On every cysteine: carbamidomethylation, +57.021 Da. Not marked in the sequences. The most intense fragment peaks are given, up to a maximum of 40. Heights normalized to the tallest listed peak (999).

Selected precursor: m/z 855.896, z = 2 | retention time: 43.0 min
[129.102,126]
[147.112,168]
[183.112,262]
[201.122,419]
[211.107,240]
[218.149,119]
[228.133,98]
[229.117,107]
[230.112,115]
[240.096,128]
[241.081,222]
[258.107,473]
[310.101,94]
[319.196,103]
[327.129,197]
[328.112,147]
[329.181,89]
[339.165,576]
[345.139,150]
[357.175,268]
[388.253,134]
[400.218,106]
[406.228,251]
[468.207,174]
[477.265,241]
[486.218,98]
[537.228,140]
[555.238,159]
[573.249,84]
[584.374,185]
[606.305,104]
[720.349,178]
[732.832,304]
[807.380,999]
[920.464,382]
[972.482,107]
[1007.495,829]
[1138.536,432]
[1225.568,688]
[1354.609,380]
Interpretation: EVQESMSISNEASTAK
Posterior probability: 0.99
PTMs: none
Molecular formula: C68H115N19O30S
Calculated monoisotopic mass: 1709.7778 Da
Measured neutral mass: 1709.777 Da
Ion assignments: 129.102 is y1-H2O | 147.112 is y1 | 201.122 is a2 | 211.107 is b2-H2O | 218.149 is y2 | 228.133 is int VQ | 229.117 is b2 | 230.112 is int QE-CO | 240.096 is int QE-H2O | 258.107 is int QE | 319.196 is y3 | 327.129 is int QES-H2O | 329.181 is a3 | 339.165 is b3-H2O | 345.139 is int QES | 357.175 is b3 | 406.228 is y4 | 468.207 is b4-H2O | 477.265 is y5 | 486.218 is b4 | 555.238 is b5-H2O | 573.249 is b5 | 606.305 is y6 | 720.349 is y7 | 732.832 is y14-H2O++ | 807.380 is y8 | 920.464 is y9 | 1007.495 is y10 | 1138.536 is y11 | 1225.568 is y12 | 1354.609 is y13

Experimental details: Derived from Sparus aurata. Sample details: material: skin mucus; treatment: hypoxia. Digestion enzyme: trypsin. The experiment used Q Exactive as its mass spectrometer.